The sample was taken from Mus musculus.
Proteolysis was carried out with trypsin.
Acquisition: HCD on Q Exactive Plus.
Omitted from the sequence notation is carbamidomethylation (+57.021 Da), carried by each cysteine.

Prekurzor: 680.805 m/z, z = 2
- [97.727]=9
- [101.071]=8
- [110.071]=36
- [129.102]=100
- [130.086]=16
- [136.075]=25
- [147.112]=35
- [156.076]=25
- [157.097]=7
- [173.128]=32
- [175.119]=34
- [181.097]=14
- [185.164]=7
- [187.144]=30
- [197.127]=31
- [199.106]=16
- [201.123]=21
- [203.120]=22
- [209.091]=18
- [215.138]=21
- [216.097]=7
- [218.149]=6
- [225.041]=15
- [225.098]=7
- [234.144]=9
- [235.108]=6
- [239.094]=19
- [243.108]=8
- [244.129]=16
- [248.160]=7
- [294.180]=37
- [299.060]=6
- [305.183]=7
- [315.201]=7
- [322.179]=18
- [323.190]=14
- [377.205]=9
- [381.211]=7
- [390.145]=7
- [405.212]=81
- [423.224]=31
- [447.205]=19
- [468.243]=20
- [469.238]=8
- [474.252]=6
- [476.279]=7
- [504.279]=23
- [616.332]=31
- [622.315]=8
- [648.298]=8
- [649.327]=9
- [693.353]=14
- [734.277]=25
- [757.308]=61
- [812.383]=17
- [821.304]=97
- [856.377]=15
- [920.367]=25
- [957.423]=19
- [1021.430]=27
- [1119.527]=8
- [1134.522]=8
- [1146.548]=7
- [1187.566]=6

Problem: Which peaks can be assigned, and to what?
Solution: 821.30 (y7+), 757.31 (y7-CH4SO+), 110.07 (immonium H), 423.22 (b4-H2O+), 1021.43 (y9+), 734.28 (y6+), 920.37 (y8+), 156.08 (y1+), 957.42 (y9-CH4SO+), 322.18 (b3-H2O+), 209.09 (b2-H2O+), 199.11 (a2+), 856.38 (y8-CH4SO+), 101.07 (immonium Q), 1134.52 (y10+), 243.11 (y2+), 390.15 (y3+), 225.10 (y2-H2O+)

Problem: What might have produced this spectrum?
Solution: EPITVSSEQM[+15.9949]SH (prob. 99%)

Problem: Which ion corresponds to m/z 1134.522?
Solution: m/z 1134.522 corresponds to y10+, i.e. the last 10 residues (ITVSSEQMSH), charge 1+.